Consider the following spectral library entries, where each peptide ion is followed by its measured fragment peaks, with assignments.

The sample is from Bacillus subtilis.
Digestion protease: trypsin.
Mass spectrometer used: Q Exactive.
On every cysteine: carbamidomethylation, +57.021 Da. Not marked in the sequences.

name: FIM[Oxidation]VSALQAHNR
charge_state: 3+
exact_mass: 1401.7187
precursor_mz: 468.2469
data:
  120.081: 1.000  # imm(F)
  233.163: 0.678  # a2
  896.481: 0.411  # y8
  129.102: 0.375
  219.115: 0.306  # internal M[Oxidation]V-28
  625.315: 0.264  # y5
  371.227: 0.249  # internal VSAL
  136.075: 0.230
  497.254: 0.204  # y4
  175.118: 0.190  # y1
  820.434: 0.185
  247.109: 0.183  # internal M[Oxidation]V
  130.086: 0.176
  650.353: 0.175
  449.236: 0.172
  102.055: 0.153
  809.423: 0.146  # y7
  738.406: 0.099  # y6
  498.265: 0.090  # y9^2+
  147.113: 0.081
  450.231: 0.076
  171.113: 0.076
  183.111: 0.073
  539.792: 0.071
  201.123: 0.067
  127.086: 0.067
  626.310: 0.065
  101.071: 0.065  # imm(Q)
  426.217: 0.063  # y3
  155.116: 0.061
  215.138: 0.060
  763.445: 0.058
  546.261: 0.058
  261.160: 0.058  # b2
  143.117: 0.055
  381.766: 0.051
  197.128: 0.051
  204.136: 0.050
  1011.383: 0.049
  739.054: 0.049
  1015.913: 0.049
  195.088: 0.048
  304.645: 0.047  # y5-17^2+
  415.040: 0.047
  178.052: 0.046
  355.197: 0.046
  225.123: 0.046
  334.142: 0.044  # internal M[Oxidation]VS
  408.196: 0.043  # b3
  173.128: 0.043
  384.819: 0.043
  267.311: 0.041
  273.258: 0.040
  217.934: 0.040
  422.148: 0.040
  427.589: 0.040
  261.128: 0.038  # internal IM[Oxidation]
Assignment confidence: high